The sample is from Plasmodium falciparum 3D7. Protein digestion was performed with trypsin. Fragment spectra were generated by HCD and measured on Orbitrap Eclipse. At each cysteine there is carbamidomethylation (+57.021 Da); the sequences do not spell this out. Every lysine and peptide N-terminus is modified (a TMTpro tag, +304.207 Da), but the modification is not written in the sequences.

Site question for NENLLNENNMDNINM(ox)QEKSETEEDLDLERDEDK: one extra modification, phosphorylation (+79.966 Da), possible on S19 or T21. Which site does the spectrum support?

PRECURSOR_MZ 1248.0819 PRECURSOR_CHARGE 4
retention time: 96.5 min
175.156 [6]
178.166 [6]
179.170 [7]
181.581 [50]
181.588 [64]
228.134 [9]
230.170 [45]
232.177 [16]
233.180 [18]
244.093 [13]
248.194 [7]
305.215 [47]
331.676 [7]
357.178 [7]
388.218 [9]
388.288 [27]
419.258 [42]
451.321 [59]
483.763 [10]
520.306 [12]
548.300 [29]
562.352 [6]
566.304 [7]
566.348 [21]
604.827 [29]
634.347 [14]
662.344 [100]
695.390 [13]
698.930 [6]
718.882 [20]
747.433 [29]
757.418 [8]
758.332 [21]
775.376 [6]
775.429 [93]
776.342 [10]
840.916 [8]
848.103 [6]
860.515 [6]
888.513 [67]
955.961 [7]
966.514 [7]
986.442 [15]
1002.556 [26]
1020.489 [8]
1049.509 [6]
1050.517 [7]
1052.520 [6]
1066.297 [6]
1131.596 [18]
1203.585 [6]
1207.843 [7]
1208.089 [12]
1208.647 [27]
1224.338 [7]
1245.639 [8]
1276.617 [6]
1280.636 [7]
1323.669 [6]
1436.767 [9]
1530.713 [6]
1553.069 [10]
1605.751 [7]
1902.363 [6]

Modification site S19, peptide NENLLNENNMDNINM(ox)QEKS(ph)ETEEDLDLERDEDK. Take y13++ at 955.961 and y14++ at 1020.489: this evidence fits S19 and not T21.

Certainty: fairly high
Alternatives: NENLLNENNM(ox)DNINMQEKS(ph)ETEEDLDLERDEDK [very low]
Identified fragments, assuming the first: 451.321 y1+, 566.348 y2+, 695.390 y3+, 966.514 y5+, 483.763 y5++, 1208.647 y7+, 604.827 y7++, 1323.669 y8+, 1436.767 y9+, 718.882 y9++, 840.916 y11++, 955.961 y13++, 1020.489 y14++, 419.258 b1+, 548.300 b2+, 662.344 b3+, 775.429 b4+, 888.513 b5+, 1002.556 b6+, 1131.596 b7+, 1245.639 b8+, 1605.751 b11+, 757.418 b4-H2O+, 520.306 a2+, 634.347 a3+, 747.433 a4+, 860.515 a5+, 228.134 NL internal, 244.093 EN internal, 357.178 ENL internal, 562.352 EK internal, 305.215 intact tag